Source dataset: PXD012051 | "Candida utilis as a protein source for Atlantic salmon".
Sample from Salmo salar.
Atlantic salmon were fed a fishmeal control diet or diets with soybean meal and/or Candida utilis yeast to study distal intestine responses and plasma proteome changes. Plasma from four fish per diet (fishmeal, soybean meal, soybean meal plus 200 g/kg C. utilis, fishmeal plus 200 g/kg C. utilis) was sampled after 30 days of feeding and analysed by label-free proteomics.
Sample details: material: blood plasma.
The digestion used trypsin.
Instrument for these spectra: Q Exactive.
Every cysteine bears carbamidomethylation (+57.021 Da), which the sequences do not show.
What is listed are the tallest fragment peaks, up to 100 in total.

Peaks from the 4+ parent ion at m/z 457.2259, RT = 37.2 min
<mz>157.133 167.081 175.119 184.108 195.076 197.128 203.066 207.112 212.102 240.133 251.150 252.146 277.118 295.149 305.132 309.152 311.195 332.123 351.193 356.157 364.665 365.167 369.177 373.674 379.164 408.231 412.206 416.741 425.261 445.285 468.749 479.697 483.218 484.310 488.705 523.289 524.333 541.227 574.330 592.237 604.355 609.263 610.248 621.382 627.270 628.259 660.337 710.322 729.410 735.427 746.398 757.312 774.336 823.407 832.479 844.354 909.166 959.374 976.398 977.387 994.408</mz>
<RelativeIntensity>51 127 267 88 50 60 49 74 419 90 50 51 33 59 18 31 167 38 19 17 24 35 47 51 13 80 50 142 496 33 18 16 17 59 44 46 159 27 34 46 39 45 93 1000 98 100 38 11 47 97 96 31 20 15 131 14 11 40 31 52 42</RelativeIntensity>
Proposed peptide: QKEDGSFSDPNPVIHR
Estimated confidence: 0.90
Modifications: none
Chemical formula: C78H120N24O27
Theoretical neutral mass: 1824.8755 Da
Mass error: -0.5 ppm
Share of listed intensity explained: 74%
Bonds covered: 6 of 15
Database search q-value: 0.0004
From protein: Complement C4 (LOC106573398, A0ABM3EVL7)
Protein positions: 1112-1127
Species: Salmo salar
Measured neutral mass: 1824.874 Da
Residues whose order the peaks leave open: Q1-D9, I14-H15
Explained peaks: 175.119 [y1] | 184.108 [int. PN-CO] | 197.128 [int. PV] | 203.066 [int. SD] | 212.102 [int. PN] | 240.133 [b2-NH3] | 251.150 [int. IH] | 295.149 [y2-NH3] | 311.195 [y5++] | 369.177 [b3-NH3] | 408.231 [y3-NH3] | 416.741 [y7++] | 425.261 [y3] | 483.218 [b4-H2O] | 488.705 [b9-H2O++] | 524.333 [y4] | 541.227 [b5-NH3] | 604.355 [y5-NH3] | 621.382 [y5] | 627.270 [b6-H2O] | 628.259 [b6-NH3] | 735.427 [y6] | 774.336 [b7-H2O] | 832.479 [y7] | 976.398 [b9-H2O] | 977.387 [b9-NH3] | 994.408 [b9]